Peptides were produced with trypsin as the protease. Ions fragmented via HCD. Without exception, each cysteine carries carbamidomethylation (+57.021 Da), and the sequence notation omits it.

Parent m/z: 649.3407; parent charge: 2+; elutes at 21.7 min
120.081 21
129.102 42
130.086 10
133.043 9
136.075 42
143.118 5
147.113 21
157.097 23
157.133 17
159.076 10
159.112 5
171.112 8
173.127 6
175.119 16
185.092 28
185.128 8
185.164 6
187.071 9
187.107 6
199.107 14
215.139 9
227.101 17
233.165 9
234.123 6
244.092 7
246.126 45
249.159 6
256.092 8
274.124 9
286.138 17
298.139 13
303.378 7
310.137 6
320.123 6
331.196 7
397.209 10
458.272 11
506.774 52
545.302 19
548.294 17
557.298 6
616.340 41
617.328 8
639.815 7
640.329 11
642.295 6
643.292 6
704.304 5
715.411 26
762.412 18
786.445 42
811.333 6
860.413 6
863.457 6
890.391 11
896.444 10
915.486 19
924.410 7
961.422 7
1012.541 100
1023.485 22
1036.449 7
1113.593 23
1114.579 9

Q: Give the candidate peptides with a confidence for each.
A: SPTPEAVASPVSR (confidence 0.99)

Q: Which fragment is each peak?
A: {"175.119": "y1", "458.272": "y4", "545.302": "y5", "616.340": "y6", "715.411": "y7", "786.445": "y8", "915.486": "y9", "1012.541": "y10", "506.774": "y10^2", "1113.593": "y11", "557.298": "y11^2", "185.092": "b2", "286.138": "b3", "548.294": "y11-H2O^2", "157.097": "a2", "640.329": "prec-H2O^2", "143.118": "internal-AV-CO", "159.076": "internal-AS", "159.112": "internal-VS-CO", "171.112": "internal-AV", "187.107": "internal-VS", "199.107": "internal-PT", "227.101": "internal-PE", "298.139": "internal-PEA", "397.209": "internal-PEAV"}